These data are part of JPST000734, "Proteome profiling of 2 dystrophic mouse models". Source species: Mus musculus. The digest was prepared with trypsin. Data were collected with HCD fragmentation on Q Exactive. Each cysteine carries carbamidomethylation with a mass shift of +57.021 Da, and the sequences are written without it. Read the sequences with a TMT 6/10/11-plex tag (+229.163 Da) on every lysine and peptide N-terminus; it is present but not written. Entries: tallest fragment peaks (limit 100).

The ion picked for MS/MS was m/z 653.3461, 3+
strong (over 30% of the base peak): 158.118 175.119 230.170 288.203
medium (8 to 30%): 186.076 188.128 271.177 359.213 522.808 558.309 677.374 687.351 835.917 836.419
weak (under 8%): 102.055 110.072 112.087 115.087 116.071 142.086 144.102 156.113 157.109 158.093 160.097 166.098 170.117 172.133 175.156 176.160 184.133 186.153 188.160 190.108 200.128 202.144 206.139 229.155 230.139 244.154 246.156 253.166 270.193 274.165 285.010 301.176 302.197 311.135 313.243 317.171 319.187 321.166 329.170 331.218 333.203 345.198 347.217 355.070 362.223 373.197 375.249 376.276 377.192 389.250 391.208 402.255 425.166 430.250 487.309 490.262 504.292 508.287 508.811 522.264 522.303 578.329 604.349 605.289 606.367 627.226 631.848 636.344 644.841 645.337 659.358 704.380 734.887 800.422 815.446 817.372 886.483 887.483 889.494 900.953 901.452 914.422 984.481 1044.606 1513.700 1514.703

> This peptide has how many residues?
The peptide has 13 residues.

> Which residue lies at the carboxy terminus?
Arginine, i.e. R.

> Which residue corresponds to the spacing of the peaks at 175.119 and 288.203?
Observed 113.084, residue mass 113.084, matched to leucine or isoleucine (L/I).

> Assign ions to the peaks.
  288.20 y(2)
  230.17 whole tag
  175.12 y(1)
  522.81 b(5) 2+
  836.42 b(11) 2+ isotope
  359.21 b(1)
  835.92 b(11) 2+
  271.18 y(2)-NH3
  687.35 b(4)
  677.37 b(8) 2+
  558.31 b(3)
  734.89 b(9) 2+
  605.29 y(5)
  430.25 b(2)
  490.26 y(4)
  158.09 y(1)-NH3
  627.23 int. PPDDSD
  331.22 a(1)
  914.42 y(8)
  112.09 imm R-NH3
  659.36 a(4)
  425.17 int. PPDD
  270.19 y(2)-H2O
  102.06 imm E
  1044.61 b(5)
  402.26 a(2)
  487.31 int. EK
  157.11 y(1)-H2O
  817.37 y(7)
  636.34 y(9) 2+

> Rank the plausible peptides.
EAQEKPPDDSDLR, 0.99